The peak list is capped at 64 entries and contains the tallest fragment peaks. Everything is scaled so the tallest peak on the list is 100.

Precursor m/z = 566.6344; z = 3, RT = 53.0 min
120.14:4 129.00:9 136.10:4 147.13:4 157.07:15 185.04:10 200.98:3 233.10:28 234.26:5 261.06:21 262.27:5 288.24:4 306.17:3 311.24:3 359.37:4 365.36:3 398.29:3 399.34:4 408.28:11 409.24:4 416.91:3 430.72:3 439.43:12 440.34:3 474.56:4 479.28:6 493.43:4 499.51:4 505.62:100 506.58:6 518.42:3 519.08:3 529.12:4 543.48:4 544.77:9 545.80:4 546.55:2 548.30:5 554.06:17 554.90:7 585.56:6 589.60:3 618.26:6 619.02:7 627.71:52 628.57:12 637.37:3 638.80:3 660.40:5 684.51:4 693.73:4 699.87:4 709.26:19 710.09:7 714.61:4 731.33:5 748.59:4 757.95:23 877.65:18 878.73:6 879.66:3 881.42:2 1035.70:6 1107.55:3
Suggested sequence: LAPYFASAPSKAEAFK
Est. probability: 0.99
Theoretical neutral mass: 1696.8825 Da; Mass error: -0.6 ppm; Order not fixed by the main ion series: L1-A2, S7-A8, P9-E13, A14-F15
Matched peaks: 120.14 immonium F | 136.10 immonium Y | 147.13 y1 | 157.07 a2 | 185.04 b2 | 365.36 y3 | 439.43 y8++ | 505.62 y14+++ | 518.42 y10++ | 544.77 y11-H2O++ | 554.06 y11++ | 627.71 y12++ | 709.26 y13++ | 877.65 y8 | 878.73 y8 M+1 | 1035.70 y10

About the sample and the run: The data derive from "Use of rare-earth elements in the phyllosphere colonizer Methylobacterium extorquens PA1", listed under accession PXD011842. Biological source: Methylorubrum extorquens PA1. Conditions of this sample: strain: PA1; material: bacterial cells. Protein digestion was performed with trypsin. Fragmentation by HCD; spectra measured on Orbitrap Fusion. MS2 resolution: low (0.5 m/z tolerance).